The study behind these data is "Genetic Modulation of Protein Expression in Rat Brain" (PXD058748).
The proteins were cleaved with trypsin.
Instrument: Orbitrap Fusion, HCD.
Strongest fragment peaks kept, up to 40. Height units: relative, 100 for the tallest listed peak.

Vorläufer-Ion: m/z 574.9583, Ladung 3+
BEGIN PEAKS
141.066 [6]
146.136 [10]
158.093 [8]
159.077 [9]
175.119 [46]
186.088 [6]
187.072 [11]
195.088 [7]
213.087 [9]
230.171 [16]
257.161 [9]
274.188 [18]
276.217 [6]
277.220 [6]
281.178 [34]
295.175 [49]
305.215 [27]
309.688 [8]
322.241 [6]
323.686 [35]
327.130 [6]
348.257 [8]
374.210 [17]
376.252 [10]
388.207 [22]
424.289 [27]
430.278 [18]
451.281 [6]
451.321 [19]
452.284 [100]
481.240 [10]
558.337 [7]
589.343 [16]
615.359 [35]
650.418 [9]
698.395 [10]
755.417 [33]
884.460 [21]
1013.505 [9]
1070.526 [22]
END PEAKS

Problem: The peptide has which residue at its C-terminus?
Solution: It is arginine (R).

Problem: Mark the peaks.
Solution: 158.093: y_1-NH3+, 159.077: int(GE-CO), 175.119: y_1+, 186.088: int(GQ), 187.072: int(GE), 195.088: int(HG), 257.161: y_2-NH3+, 274.188: y_2+, 295.175: b_2++, 305.215: cleaved tag, 323.686: b_3++, 388.207: b_4++, 424.289: a_1+, 430.278: y_4+, 452.284: b_1+, 481.240: b_6++, 558.337: y_5+, 589.343: b_2+, 615.359: y_6+, 698.395: y_7-CH4SO+, 755.417: y_8-CH4SO+, 884.460: y_9-CH4SO+, 1013.505: y_10-CH4SO+, 1070.526: y_11-CH4SO+

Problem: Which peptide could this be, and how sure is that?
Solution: [+304.2071]-FHGEEGM[+15.9949]GQGVVR
Certainty: 99%

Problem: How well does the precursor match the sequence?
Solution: m/z calculated: 574.9566. Resulting error: +2.9 ppm.

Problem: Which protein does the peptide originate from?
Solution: E3 ubiquitin-protein ligase HACE1 (Hace1, D3ZBM7), residues 586 to 598 (other genes whose proteins hold it: 1).

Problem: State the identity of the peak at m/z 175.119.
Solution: m/z 175.119 is labelled y_1+, which refers to the last residue (R), charge 1+.

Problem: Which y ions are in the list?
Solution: y1, y2, y4, y5 and y6.